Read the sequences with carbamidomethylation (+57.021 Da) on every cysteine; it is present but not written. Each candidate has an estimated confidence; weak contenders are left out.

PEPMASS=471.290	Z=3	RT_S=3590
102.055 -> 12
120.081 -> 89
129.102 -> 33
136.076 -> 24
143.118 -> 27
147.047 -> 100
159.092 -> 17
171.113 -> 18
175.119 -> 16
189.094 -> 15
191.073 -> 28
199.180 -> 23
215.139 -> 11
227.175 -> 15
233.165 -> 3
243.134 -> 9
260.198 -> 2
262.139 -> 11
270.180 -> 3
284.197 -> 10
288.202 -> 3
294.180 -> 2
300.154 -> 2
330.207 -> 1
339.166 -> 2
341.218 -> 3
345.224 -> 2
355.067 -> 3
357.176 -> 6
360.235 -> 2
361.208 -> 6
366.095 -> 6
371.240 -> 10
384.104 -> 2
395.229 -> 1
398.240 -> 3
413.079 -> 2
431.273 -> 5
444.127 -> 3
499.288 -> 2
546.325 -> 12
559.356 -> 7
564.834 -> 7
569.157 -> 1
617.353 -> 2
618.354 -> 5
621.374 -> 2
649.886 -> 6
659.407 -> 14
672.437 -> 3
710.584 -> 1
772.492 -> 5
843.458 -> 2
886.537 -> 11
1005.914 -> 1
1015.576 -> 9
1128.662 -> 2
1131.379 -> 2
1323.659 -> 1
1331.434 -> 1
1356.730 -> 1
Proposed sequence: IGIIENLLGKVDK
Probability correct: 0.99
Mods: none
Calculated monoisotopic mass: 1410.8446 Da
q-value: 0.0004
Measured neutral mass: 1410.848 Da
Matched peaks:
  102.055 imm E
  129.102 y1-H2O
  143.118 a2
  171.113 b2
  262.139 y2
  284.197 b3
  330.207 y6 2+
  339.166 internal IEN-H2O
  341.218 internal NLL
  357.176 internal IEN
  361.208 y3
  398.240 internal NLLG
  499.288 y9-H2O 2+
  546.325 y5
  564.834 y10 2+
  621.374 y11 2+
  649.886 y12 2+
  659.407 y6
  772.492 y7
  886.537 y8
  1015.576 y9
  1128.662 y10

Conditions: The proteins underwent trypsin digestion. Instrument: Q Exactive HF.